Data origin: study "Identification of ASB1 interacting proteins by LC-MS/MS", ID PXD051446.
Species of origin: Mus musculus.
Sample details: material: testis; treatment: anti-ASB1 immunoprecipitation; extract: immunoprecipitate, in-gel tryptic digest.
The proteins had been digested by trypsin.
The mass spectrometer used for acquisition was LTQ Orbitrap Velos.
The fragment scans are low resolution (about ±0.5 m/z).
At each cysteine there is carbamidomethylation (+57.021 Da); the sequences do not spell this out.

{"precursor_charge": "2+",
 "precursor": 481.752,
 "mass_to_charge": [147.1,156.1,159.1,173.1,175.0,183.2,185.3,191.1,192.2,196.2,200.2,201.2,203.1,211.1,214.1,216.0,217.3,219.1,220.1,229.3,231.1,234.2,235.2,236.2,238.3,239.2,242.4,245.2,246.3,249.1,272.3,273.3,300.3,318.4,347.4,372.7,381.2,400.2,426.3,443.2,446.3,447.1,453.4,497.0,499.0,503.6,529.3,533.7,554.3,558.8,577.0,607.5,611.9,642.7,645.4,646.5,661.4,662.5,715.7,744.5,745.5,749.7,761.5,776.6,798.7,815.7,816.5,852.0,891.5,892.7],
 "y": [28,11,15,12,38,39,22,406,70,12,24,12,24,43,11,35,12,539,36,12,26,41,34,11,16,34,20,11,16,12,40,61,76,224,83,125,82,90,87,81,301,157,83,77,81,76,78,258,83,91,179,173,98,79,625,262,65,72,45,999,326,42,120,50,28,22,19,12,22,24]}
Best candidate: AFVYTFSK (confident)
Modifications: none
Monoisotopic mass: 961.4909 Da
Backbone bonds with an ion: 6 of 7
Measured neutral mass: 961.489 Da
Order not shown by the fragments: Y4-T5
Identified fragments: 147.1 = y1, 191.1 = a2, 219.1 = b2, 234.2 = y2, 300.3 = b3-18, 318.4 = b3, 372.7 = y6^2, 381.2 = y3, 446.3 = y7^2, 554.3 = a5, 645.4 = y5, 646.5 = y5 isotope, 744.5 = y6, 745.5 = y6 isotope, 891.5 = y7